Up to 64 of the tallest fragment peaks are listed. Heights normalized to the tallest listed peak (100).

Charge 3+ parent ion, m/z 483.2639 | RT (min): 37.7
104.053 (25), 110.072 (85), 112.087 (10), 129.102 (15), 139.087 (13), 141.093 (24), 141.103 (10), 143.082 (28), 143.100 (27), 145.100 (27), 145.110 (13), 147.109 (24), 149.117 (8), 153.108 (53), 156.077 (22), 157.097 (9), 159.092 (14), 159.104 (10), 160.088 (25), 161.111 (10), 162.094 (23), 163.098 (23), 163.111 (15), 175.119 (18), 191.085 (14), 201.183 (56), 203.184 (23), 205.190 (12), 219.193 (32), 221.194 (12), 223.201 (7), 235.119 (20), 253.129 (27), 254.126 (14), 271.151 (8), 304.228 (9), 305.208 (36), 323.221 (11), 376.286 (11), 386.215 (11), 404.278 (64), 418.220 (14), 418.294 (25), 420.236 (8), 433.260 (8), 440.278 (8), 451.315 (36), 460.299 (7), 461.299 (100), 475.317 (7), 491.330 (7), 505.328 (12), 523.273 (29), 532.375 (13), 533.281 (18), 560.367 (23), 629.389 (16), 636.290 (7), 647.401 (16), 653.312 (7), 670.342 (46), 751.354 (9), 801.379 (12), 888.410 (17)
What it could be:
  [+304.2054]-VGVSMFNRPH - near certain
Modified residues: an iTRAQ 8-plex tag on the N-terminus; Formula: C57[13C]7H102N19[15N]O16S; Monoisotopic mass: 1446.7709 Da; Precursor mass error: -0.7 ppm; Cleavages seen: 8 of 9; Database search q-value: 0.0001; Source protein: Transmembrane protein 14C (TMEM14C, Q9P0S9); Precursor neutral mass: 1446.770 Da; Residues whose order the peaks leave open: N7-R8
Fragment ions:
| m/z | ion |
|---|---|
| 461.299 | b2 |
| 110.072 | imm(H) |
| 404.278 | b1 |
| 670.342 | y5 |
| 523.273 | y4 |
| 253.129 | y2 |
| 104.053 | imm(M) |
| 560.367 | b3 |
| 156.077 | y1 |
| 235.119 | y2-H2O |
| 888.410 | y7 |
| 629.389 | b4-H2O |
| 647.401 | b4 |
| 418.220 | internal FNR |
| 532.375 | a3 |
| 801.379 | y6 |
| 376.286 | a1 |
| 112.087 | imm(R-NH3) |
| 653.312 | y5-NH3 |

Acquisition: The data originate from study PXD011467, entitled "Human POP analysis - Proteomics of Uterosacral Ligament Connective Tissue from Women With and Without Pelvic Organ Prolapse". Organism of origin: Homo sapiens. Sample conditions: material: uterosacral ligament connective tissue. The peptides come from proteins digested with trypsin. Instrument | Q Exactive.